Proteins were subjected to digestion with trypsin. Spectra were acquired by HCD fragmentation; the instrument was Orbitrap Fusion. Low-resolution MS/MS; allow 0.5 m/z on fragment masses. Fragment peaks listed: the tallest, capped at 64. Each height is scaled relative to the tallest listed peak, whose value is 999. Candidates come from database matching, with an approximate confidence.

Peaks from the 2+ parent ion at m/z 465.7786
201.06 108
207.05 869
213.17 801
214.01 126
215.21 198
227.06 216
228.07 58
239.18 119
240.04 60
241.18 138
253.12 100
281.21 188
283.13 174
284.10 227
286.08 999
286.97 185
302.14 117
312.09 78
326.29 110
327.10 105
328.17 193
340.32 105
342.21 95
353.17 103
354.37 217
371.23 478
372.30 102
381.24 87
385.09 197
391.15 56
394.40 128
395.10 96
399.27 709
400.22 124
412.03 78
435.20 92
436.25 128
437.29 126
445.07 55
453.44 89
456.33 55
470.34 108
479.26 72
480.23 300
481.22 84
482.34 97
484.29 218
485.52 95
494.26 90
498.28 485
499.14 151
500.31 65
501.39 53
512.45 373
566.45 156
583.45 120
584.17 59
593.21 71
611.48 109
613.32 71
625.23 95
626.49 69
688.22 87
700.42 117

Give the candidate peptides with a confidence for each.
LVLGDIITS
Est. probability: 0.95

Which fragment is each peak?
207.05: y2+ +TS
213.17: b2+ +LV
326.29: b3+ +L
498.28: b5+ +GD
611.48: b6+ +I
480.23: b5-H2O+
593.21: b6-H2O+
481.22: b5-H2O+ M+1
499.14: b5+ M+1

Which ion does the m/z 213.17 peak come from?
m/z 213.17 is b2+: the first 2 residues (LV), charge 1+.

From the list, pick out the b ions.
b2, b3, b5 and b6.